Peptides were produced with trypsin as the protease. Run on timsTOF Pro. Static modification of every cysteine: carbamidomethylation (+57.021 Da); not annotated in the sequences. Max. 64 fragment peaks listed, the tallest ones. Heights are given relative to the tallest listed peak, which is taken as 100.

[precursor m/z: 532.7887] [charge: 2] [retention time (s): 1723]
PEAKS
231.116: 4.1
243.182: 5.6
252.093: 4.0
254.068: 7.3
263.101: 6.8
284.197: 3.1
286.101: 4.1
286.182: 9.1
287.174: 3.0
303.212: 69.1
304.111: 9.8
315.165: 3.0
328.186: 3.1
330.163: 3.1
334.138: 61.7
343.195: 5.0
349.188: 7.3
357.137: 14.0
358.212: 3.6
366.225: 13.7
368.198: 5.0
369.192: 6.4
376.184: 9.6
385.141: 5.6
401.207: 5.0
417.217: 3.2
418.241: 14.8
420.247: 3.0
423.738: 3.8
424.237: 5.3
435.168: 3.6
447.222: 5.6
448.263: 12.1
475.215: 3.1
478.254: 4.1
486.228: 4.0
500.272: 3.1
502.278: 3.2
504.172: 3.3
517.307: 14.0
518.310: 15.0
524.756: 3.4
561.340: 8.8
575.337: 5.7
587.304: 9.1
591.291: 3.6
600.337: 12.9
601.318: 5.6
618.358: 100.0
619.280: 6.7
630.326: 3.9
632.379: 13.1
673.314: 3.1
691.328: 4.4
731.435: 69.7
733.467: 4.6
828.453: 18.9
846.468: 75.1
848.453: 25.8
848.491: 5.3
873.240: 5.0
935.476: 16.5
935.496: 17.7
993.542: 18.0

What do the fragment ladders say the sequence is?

Precursor (2+) at m/z 532.7887: neutral mass 1063.563 Da.

In the y series, reading runs from the C-terminus and begins at water plus a proton (19.018):
y2 303.212: +284.194 = a gap that could be K + R
y3 418.241: +115.029 = D
y4 517.307: +99.066 = V
y5 618.358: +101.051 = T
y6 731.435: +113.077 = L/I
y7 846.468: +115.033 = D
y8 993.542: +147.074 = F
What is left from the last y ion to MH+: 71.03 = A

b series from the N-terminal end, starting value H+ (1.007):
b? 334.138: +333.131 = a gap that could be F + W, or M(+15.99) + W
b? 447.222: +113.084 = L/I

From these steps alone: AFDLTVD[284.194]. L is written for L/I.

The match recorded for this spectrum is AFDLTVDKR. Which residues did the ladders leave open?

The gap of 284.194 is KR, calculated 284.196.
Its calculated mass is 1063.566 Da, and the precursor gives 1063.563.

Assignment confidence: 99%
Annotation: 263.101 (FD internal), 286.182 (y(2)-NH3), 303.212 (y(2)), 330.163 (DLT internal), 334.138 (b(3)), 343.195 (VDK internal), 366.225 (y(6)^2+), 376.184 (FDL internal), 401.207 (y(3)-NH3), 418.241 (y(3)), 423.738 (y(7)^2+), 447.222 (b(4)), 517.307 (y(4)), 600.337 (y(5)-H2O), 618.358 (y(5)), 731.435 (y(6)), 828.453 (y(7)-H2O), 846.468 (y(7)), 993.542 (y(8))